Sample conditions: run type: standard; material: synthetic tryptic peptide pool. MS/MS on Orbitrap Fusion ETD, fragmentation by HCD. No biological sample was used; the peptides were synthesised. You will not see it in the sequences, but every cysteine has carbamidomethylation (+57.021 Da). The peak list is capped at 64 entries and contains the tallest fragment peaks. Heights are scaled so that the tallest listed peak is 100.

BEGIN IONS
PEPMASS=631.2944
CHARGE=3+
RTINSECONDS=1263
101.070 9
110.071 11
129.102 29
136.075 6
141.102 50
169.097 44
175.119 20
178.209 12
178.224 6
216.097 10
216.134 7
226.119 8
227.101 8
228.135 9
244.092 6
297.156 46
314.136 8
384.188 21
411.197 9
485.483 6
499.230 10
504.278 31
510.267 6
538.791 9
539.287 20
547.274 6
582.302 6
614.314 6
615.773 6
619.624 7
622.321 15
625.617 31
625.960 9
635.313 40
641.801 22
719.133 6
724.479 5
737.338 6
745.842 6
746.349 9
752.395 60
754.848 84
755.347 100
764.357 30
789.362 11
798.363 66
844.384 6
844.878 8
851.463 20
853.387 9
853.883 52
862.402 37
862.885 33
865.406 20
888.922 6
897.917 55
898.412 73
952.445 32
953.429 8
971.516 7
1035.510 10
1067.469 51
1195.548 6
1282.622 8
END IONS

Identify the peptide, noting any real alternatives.
PAQSPESKDSTEMSLER
Est. probability: 99%

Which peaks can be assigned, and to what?
ion	m/z
y13^2+ M+1	755.347
y13^2+	754.848
y16^2+ M+1	898.412
y14^2+	798.363
y16^2+	897.917
y15-17^2+	853.883
y9	1067.469
a2	141.102
b3	297.156
b2	169.097
y5	635.313
y15^2+	862.402
y8	952.445
y4	504.278
parent-17^3+	625.617
y6	764.357
y11^2+	641.801
b4	384.188
y7	865.406
y1	175.119
y14-18^2+	789.362
int. QS	216.097
parent-17^3+ M+1	625.960
immonium Q	101.070
y6-18	746.349
y15-18^2+	853.387
int. SPE	314.136
int. PE	227.101
int. SK	216.134
y10	1195.548
y13-18^2+	745.842

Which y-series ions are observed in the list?
y1, y4, y5, y6, y7, y8, y9, y10, y11, y13, y14, y15 and y16.